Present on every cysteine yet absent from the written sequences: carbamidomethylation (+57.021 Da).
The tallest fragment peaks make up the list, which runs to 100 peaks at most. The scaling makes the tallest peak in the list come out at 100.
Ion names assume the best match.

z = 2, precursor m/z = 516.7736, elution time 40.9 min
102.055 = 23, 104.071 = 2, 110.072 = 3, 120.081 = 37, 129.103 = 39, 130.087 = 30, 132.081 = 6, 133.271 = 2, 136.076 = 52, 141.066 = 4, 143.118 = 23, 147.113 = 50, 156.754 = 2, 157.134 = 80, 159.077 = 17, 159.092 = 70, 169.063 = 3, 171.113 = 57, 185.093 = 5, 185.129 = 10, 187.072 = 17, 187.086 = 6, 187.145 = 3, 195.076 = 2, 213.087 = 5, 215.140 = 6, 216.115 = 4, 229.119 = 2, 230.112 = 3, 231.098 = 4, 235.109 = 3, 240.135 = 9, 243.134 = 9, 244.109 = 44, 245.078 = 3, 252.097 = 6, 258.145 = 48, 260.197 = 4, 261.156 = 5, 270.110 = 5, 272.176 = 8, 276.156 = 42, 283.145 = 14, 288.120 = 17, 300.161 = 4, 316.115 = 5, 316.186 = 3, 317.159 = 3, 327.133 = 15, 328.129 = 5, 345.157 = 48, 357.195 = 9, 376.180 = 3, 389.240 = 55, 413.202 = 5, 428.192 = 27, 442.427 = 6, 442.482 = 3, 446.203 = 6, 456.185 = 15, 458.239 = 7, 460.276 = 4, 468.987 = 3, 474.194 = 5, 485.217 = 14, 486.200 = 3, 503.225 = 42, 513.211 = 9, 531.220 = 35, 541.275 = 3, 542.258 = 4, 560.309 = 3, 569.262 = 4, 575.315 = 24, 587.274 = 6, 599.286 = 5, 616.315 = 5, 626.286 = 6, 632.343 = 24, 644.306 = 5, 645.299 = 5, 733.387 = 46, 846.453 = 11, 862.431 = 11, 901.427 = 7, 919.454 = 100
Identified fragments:
147.113 → y1 +K
276.156 → y2 +E
389.240 → y3 +I
575.315 → y4 +W
632.343 → y5 +G
733.387 → y6 +T
862.431 → y7 +E
919.454 → y8 +G
171.113 → b2 +IG
644.306 → b6
129.103 → y1-H2O
130.087 → y1-NH3
258.145 → y2-H2O
143.118 → a2
141.066 → internal TG-H2O
159.077 → internal TG
169.063 → internal GE-H2O
187.072 → internal GE
213.087 → internal ET-H2O
215.140 → internal IE-CO
216.115 → internal GW-CO
231.098 → internal ET
243.134 → internal IE
244.109 → internal GW
270.110 → internal GET-H2O
288.120 → internal GET
345.157 → internal TGW
357.195 → internal GWI
458.239 → internal TGWI
102.055 → immonium E
159.092 → immonium W
Putative peptide: IGETGWIEK
Match probability: 0.75
Next best: LGETGWIEK - 0.25

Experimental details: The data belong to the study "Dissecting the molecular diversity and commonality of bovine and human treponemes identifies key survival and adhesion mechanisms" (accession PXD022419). Recorded for this sample: material: cell pellet. The sample was digested using trypsin. Acquired on Q Exactive.